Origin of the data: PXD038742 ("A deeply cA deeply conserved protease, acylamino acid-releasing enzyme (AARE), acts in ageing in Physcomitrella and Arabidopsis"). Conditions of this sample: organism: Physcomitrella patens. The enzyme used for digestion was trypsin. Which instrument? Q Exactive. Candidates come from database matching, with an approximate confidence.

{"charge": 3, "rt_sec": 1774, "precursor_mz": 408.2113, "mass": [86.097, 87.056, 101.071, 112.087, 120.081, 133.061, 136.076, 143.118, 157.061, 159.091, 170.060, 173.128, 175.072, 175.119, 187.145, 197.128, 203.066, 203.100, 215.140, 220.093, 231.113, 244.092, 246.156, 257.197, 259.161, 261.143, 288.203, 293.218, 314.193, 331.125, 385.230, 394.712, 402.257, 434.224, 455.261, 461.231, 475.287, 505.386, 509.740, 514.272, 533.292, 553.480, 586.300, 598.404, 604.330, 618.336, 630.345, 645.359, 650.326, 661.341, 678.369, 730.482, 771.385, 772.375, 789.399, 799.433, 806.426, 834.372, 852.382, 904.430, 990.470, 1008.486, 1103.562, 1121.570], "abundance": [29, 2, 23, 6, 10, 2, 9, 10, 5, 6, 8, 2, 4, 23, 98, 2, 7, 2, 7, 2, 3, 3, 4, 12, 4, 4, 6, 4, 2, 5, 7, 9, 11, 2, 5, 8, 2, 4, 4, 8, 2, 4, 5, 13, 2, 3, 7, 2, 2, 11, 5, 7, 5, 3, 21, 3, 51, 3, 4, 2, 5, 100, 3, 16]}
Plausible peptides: {"TLSDQFEARR": "99%"}
Modified residues: none
Chemical formula: C51H83N17O18
Matched intensity: 74%
Stretches of unproven order: F6-E7, A8-R9
Fragment ions: 1008.486: y8, 187.145: a2, 806.426: y6, 86.097: immonium L/I, 175.119: y1, 101.071: immonium Q, 789.399: y6-NH3, 1121.570: y9, 661.341: y5-NH3, 402.257: y3, 120.081: immonium F, 394.712: y6-H2O 2+, 514.272: y4-NH3, 461.231: y7 2+, 385.230: y3-NH3, 215.140: b2, 203.066: internal-SD, 112.087: immonium R-NH3, 678.369: y5, 331.125: internal-SDQ, 990.470: y8-H2O, 175.072: internal-SD-CO, 1103.562: y9-H2O, 244.092: internal-DQ, 904.430: y7-NH3, 197.128: b2-H2O, 314.193: y2-NH3